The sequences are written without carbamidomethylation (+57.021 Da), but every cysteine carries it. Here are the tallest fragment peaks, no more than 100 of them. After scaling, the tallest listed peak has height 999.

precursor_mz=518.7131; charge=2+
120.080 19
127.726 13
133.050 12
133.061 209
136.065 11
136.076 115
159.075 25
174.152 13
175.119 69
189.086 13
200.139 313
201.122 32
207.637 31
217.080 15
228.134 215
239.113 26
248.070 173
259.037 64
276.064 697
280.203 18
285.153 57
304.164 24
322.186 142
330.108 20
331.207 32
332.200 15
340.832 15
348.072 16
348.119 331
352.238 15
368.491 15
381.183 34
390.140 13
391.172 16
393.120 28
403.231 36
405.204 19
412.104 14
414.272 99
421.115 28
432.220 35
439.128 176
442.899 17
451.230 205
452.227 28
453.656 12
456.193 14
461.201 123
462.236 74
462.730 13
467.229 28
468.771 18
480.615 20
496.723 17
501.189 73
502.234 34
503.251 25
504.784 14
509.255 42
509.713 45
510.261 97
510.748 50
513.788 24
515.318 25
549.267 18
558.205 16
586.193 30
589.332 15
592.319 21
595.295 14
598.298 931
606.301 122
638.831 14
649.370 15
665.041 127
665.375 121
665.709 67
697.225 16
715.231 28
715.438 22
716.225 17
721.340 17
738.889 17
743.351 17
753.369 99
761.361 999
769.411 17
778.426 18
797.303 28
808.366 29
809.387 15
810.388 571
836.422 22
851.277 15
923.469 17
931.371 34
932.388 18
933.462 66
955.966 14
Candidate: DCYFEFR 99%
Formula: C47H61N11O14S; Calculated monoisotopic mass: 1035.4120 Da; Precursor mass error: -0.4 ppm; Share of listed intensity explained: 48%; Cleavages seen: 6 of 6; Observed mass: 1035.412 Da; Order not shown by the fragments: none
Identified fragments: 761.361 y5, 598.298 y4, 276.064 b2, 451.230 y3, 439.128 b3, 248.070 a2, 322.186 y2, 461.201 y6++, 136.076 immonium Y, 175.119 y1, 381.183 y5++, 586.193 b4, 421.115 b3-H2O, 120.080 immonium F, 743.351 y5-H2O, 697.225 b5-H2O, 558.205 a4

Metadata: Conditions of this sample: run type: standard. Fragmentation was carried out by HCD. The peptides are synthetic standards.